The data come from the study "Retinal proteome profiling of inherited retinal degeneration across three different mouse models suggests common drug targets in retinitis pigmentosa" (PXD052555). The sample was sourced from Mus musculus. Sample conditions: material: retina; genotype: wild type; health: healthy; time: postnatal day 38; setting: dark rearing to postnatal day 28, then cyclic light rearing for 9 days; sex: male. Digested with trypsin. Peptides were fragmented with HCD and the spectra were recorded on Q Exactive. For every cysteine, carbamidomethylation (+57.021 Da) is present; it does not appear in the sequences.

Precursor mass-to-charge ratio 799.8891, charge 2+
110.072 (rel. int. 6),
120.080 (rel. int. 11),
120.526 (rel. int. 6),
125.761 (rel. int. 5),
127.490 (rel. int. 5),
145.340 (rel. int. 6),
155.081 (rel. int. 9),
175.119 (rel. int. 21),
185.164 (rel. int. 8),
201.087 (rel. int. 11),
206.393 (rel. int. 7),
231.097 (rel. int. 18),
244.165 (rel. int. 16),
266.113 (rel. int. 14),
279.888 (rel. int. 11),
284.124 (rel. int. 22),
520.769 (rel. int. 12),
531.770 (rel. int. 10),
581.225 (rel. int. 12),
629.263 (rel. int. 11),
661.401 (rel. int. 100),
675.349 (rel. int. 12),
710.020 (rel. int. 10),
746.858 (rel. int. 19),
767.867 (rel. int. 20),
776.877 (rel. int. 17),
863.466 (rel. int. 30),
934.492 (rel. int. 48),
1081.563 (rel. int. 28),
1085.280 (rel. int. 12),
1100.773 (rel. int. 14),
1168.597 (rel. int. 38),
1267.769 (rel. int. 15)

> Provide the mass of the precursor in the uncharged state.
1597.764 Da, which is the difference m/z − 1.00728 multiplied by 2.

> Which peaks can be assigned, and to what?
120.080 Imm-F | 175.119 y1 | 201.087 b2 | 231.097 int TE | 284.124 b3-H2O | 661.401 y5 | 863.466 y7 | 934.492 y8 | 1081.563 y9 | 1168.597 y10

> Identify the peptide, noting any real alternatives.
EATESFASDPILYR
Assignment confidence: 0.99
Also possible: none close

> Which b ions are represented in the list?
b2.

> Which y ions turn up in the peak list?
y1, y5, y7, y8, y9 and y10.